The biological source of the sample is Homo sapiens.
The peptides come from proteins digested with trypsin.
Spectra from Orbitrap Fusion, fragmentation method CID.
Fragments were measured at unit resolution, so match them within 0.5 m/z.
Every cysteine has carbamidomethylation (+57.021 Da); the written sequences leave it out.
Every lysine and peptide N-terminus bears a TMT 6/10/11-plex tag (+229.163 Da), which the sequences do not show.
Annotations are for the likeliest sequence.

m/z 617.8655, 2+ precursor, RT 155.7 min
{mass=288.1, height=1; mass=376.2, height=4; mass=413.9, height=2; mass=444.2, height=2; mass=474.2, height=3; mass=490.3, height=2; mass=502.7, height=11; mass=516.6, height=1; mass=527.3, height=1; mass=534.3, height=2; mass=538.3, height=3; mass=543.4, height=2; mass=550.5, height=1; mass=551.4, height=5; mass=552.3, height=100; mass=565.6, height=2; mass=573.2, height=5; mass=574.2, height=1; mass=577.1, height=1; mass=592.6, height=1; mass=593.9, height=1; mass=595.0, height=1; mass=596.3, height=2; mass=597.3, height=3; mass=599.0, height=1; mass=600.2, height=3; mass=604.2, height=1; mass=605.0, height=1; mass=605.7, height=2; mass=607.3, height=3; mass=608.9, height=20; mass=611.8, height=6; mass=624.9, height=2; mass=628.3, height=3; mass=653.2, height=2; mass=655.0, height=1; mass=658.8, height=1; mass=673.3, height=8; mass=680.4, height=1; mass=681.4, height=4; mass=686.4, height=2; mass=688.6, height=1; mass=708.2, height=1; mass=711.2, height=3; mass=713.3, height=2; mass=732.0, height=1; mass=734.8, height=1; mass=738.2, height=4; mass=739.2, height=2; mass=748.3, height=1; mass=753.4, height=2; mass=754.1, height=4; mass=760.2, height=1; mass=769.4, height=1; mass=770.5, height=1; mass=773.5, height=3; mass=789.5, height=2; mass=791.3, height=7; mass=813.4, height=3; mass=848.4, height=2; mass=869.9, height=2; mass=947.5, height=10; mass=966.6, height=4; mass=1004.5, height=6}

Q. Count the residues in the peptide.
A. 10 amino acid residues.

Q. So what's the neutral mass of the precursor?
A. 1233.716 Da; that is (m/z − 1.00728) times 2.

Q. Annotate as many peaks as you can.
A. 444.2 y5, 607.3 y6 +Y, 628.3 b4, 791.3 b5 +Y, 848.4 b6 +G, 947.5 b7 +V, 1004.5 b8 +G, 773.5 b5-H2O, 608.9 prec-H2O^2

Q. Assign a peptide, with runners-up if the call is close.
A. SPLTYGVGVL [almost certain, 99%]